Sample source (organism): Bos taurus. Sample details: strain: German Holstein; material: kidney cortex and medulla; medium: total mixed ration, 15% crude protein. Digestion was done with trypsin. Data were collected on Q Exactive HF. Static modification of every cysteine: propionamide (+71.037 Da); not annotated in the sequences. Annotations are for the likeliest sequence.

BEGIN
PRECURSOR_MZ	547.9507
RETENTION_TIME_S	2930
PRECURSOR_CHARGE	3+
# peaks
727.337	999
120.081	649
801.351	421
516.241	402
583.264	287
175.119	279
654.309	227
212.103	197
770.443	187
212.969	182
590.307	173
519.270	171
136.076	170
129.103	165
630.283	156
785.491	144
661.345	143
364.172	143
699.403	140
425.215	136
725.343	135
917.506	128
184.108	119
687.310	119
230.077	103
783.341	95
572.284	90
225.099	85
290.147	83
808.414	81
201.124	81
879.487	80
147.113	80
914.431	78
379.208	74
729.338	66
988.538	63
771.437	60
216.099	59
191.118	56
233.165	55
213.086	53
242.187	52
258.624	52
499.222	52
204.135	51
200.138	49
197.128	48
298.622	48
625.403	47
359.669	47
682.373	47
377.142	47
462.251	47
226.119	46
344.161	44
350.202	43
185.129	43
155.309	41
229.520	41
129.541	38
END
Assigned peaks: y1 = 175.12, y3 = 379.21, y5 = 583.26, y6 = 654.31, y7 = 725.34, b2 = 242.19, b6 = 699.40, b6++ = 350.20, b7 = 770.44, b8 = 917.51, b9 = 988.54, y5-CH4SO = 519.27, y6-CH4SO = 590.31, y7-CH4SO = 661.35, y8-CH4SO = 808.41, b6-NH3 = 682.37, imm F = 120.08
Hits:
1) KLTVQEAFAAGM[+15.9949]FGR (confidence 0.99)
Modified residues: oxidation on M12 | Elemental formula: C73H116N20O21S | Explained intensity: 36% | Bonds covered: 8 of 14 | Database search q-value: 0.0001 | Protein: Epiplakin 1 (EPPK1, A0A3Q1LMV9) | Residues: 1621-1635 | Organism: Bos taurus | Precursor neutral mass: 1640.830 Da | Order not shown by the fragments: K1-L2, T3-E6, G11-M12, F13-G14
Probable co-eluting peptide: HSTVFDNLPNPEDR (3+), giving b2 = 225.10, y2 = 290.15, b4 = 425.22, y4 = 516.24, b5 = 572.28, y5 = 630.28, b6 = 687.31, y6 = 727.34, b7 = 801.35, b8 = 914.43